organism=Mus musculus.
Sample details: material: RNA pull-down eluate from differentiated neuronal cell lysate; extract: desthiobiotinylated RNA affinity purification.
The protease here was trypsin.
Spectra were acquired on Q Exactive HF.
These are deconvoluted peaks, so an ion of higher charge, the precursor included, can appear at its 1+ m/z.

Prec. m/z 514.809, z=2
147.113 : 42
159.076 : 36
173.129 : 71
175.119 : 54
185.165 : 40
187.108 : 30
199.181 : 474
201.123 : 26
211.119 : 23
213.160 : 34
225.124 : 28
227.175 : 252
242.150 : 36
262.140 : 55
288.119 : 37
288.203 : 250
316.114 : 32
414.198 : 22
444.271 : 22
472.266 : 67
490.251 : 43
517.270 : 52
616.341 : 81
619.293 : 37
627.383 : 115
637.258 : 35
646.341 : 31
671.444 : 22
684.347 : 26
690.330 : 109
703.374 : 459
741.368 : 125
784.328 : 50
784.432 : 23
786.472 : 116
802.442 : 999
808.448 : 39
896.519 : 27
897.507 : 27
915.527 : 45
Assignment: LIVSVNDLR
Reliability: 99%
Close rivals: nothing close
Modifications: none; Share of listed intensity explained: 69%; Bonds covered: 7 of 8; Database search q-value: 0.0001; Species: Mus musculus
Interpreted peaks: {"802.442": "y7", "199.181": "a2", "703.374": "y6", "227.175": "b2", "288.203": "y2", "616.341": "y5", "175.119": "y1", "517.270": "y4", "915.527": "y8", "185.165": "internal IV-CO", "213.160": "internal IV", "187.108": "internal VS", "897.507": "y8-H2O", "784.432": "y7-H2O"}